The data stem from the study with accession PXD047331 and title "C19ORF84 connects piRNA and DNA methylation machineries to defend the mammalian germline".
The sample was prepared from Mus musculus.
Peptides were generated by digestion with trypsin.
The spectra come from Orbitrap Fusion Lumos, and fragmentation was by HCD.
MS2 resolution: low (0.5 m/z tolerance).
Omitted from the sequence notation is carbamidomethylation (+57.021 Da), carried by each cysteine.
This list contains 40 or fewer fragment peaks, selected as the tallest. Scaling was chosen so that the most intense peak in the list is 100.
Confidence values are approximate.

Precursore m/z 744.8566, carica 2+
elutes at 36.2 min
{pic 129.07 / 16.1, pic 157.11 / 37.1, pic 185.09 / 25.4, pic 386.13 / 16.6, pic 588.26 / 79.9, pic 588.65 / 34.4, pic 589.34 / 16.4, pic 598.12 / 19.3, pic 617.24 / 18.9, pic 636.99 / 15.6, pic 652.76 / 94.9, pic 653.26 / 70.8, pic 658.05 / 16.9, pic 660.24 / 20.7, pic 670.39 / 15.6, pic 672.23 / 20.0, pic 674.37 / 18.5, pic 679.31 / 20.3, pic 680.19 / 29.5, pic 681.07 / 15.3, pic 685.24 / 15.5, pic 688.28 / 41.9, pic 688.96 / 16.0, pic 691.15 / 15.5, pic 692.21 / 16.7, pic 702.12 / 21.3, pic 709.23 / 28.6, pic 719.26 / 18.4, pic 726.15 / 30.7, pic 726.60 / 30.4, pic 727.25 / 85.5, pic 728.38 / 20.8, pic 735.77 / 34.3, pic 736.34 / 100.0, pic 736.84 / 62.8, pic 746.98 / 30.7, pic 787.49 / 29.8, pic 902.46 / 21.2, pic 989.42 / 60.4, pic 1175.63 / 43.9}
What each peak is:
| m/z | ion |
|---|---|
| 787.49 | y6+ |
| 902.46 | y7+ |
| 989.42 | y8+ |
| 1175.63 | y10+ |
| 588.26 | y10++ |
| 652.76 | y11++ |
| 688.28 | y12++ |
| 185.09 | b2+ |
| 702.12 | b7+ |
| 129.07 | y1-H2O+ |
| 386.13 | y3-NH3+ |
| 679.31 | y12-H2O++ |
| 157.11 | a2+ |
| 674.37 | a7+ |
| 735.77 | parent-H2O++ |
| 736.84 | parent-NH3++ |
First choice: LAEGESDNRNQQK
How sure: 0.99
Elemental formula: C58H97N21O25; Bonds covered: 6 of 12; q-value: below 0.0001; Protein match: Metastasis-associated protein MTA2 (Mta2, Q9R190); Organism: Mus musculus; Residues whose order the peaks leave open: G4-E5, N8-K13